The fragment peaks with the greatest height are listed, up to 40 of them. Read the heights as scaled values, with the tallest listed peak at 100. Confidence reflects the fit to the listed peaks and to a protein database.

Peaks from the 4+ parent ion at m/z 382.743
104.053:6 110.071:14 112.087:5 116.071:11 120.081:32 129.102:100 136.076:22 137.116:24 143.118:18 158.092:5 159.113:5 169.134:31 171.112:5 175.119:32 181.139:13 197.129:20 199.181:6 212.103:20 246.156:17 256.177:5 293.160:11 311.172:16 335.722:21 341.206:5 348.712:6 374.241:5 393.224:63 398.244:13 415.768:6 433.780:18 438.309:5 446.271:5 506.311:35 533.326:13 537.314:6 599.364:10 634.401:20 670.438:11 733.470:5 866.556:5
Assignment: RVKTNVPVKLFAR
Reliability: 99%
Bonds covered: 9 of 12
Protein: RNA-binding protein Raly (RALY, Q9UKM9)
Position in protein: 157-169
Taxon: Homo sapiens
Order not fixed by the main ion series: R1-V2, K3-N5
Ions assigned:
104.053 6 ?
110.071 14 ?
112.087 5 R-17 immonium
116.071 11 ?
120.081 32 b2-17^2
129.102 100 ?
136.076 22 ?
137.116 24 ?
143.118 18 ?
158.092 5 y1-17
159.113 5 ?
169.134 31 ?
171.112 5 ?
175.119 32 y1
181.139 13 ?
197.129 20 ?
199.181 6 ?
212.103 20 ?
246.156 17 y2
256.177 5 b2
293.160 11 ?
311.172 16 NVP internal
335.722 21 ?
341.206 5 b6-17^2
348.712 6 ?
374.241 5 ?
393.224 63 y3
398.244 13 b7^2
415.768 6 y7^2
433.780 18 ?
438.309 5 PVKL internal
446.271 5 ?
506.311 35 y4
533.326 13 ?
537.314 6 ?
599.364 10 b5
634.401 20 y5
670.438 11 ?
733.470 5 y6
866.556 5 ?

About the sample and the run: The biological source of the sample is Homo sapiens. For digestion, trypsin was used. Tandem mass spectra were obtained by HCD.